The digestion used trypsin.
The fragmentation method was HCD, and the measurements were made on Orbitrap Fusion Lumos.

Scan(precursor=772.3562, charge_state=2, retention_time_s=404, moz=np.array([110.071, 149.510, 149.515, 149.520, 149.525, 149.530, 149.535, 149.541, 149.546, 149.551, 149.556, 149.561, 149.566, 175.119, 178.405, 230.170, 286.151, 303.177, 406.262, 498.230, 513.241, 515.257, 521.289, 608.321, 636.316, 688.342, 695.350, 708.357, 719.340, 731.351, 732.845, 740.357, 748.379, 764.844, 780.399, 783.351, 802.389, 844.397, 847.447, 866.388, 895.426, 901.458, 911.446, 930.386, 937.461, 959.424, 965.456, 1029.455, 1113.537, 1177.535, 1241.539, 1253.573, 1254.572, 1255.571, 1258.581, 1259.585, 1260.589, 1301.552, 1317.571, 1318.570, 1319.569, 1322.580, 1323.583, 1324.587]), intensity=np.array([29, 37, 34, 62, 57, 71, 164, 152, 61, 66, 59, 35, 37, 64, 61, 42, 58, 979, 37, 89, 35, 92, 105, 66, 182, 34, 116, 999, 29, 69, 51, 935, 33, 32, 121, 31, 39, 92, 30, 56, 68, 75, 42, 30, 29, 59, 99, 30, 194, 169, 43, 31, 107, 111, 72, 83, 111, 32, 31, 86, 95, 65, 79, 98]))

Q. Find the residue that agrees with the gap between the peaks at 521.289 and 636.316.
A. Spacing 115.027 -> aspartate (D), residue mass 115.027.

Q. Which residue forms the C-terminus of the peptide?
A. R (arginine).

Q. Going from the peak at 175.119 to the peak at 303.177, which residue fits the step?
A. With a residue mass of 128.059, glutamine (Q) matches the gap of 128.058.

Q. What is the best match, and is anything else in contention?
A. (tmtpro)-TDDM(ox)M(ox)VPDQR (prob. 0.99)

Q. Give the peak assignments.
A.
| m/z | ion |
|---|---|
| 175.119 | y1 |
| 303.177 | y2 |
| 515.257 | y4 |
| 406.262 | b1 |
| 521.289 | b2 |
| 636.316 | b3 |
| 783.351 | b4 |
| 930.386 | b5 |
| 1029.455 | b6 |
| 1241.539 | b8 |
| 286.151 | y2-NH3 |
| 498.230 | y4-NH3 |
| 844.397 | y7-CH4SO |
| 959.424 | y8-CH4SO |
| 866.388 | b5-CH4SO |
| 965.456 | b6-CH4SO |
| 1177.535 | b8-CH4SO |
| 608.321 | a3 |
| 740.357 | p-CH4SO^2+ |

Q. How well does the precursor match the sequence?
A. Since the calculated m/z is 772.3562, the error works out to 0.0 ppm.

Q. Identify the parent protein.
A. AT-rich interactive domain-containing protein 1B (ARID1B, Q8NFD5), residues 1566 to 1575.